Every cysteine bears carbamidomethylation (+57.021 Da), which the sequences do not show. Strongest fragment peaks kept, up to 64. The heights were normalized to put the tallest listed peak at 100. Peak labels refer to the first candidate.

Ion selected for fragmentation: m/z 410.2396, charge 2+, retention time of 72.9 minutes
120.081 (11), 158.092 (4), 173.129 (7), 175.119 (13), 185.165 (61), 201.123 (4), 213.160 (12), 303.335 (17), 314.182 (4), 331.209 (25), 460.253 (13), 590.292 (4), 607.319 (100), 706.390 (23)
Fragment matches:
F immonium: 120.081
y1-NH3: 158.092
y1: 175.119
a2: 185.165
b2: 213.160
y3-NH3: 314.182
y3: 331.209
y4: 460.253
y5-NH3: 590.292
y5: 607.319
y6: 706.390
Top hit: IVFEGVR (confidence 95%)
Elemental formula: C38H62N10O10
Precursor mass error: -0.5 ppm
Share of listed intensity explained: 90%
Bonds covered: 5 of 6
Source protein: MAM and LDL-receptor class A domain-containing protein 1 (MALRD1, A0A2B4S394)
Location: 1489-1495
Organism: Stylophora pistillata
Observed mass: 818.465 Da
Residues whose order the peaks leave open: G5-V6

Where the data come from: Sample organism: Stylophora pistillata. Experimental condition: material: skeleton (cleaned skeletal powder); treatment: BS3 cross-linking; extract: EDTA-soluble skeletal organic matrix. Enzymatic digestion was performed using trypsin. The experiment used Q Exactive HF as its mass spectrometer.